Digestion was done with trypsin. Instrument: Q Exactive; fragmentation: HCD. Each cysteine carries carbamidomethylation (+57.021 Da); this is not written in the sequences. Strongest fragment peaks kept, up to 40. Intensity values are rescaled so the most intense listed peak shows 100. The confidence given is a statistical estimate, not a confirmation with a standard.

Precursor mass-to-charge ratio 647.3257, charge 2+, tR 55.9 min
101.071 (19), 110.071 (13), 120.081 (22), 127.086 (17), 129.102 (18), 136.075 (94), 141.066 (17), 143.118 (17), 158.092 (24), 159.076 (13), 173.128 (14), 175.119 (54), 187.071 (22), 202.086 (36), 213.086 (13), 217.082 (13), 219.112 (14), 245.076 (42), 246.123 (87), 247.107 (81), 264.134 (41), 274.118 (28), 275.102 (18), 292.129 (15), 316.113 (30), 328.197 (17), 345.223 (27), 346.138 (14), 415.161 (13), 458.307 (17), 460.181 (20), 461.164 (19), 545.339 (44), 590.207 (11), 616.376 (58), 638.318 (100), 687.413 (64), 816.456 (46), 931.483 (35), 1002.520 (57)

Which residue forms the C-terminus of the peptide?
Arginine, R.

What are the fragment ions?
101.071 -> a1 | 136.075 -> Y immonium | 141.066 -> internal AS-H2O | 158.092 -> y1-NH3 | 159.076 -> internal AS | 175.119 -> y1 | 187.071 -> internal AD | 217.082 -> internal DE-CO | 245.076 -> internal DE | 264.134 -> a2 | 274.118 -> b2-H2O | 275.102 -> b2-NH3 | 292.129 -> b2 | 316.113 -> internal ADE | 328.197 -> y3-NH3 | 345.223 -> y3 | 346.138 -> b3-NH3 | 458.307 -> y4 | 460.181 -> b4-H2O | 461.164 -> b4-NH3 | 545.339 -> y5 | 590.207 -> b5-NH3 | 616.376 -> y6 | 638.318 -> prec-H2O++ | 687.413 -> y7 | 816.456 -> y8 | 931.483 -> y9 | 1002.520 -> y10

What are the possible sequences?
QYADEAASIGLR
Chance of being right: 0.99

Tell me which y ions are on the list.
y1, y3, y4, y5, y6, y7, y8, y9 and y10.

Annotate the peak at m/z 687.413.
m/z: 687.413 | Ion: y7 | Description: the last 7 residues (AASIGLR), charge 1+

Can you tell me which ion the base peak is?
The signal at m/z 638.318 is annotated prec-H2O++: the whole peptide after loss of water.

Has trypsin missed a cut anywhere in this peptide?
None present.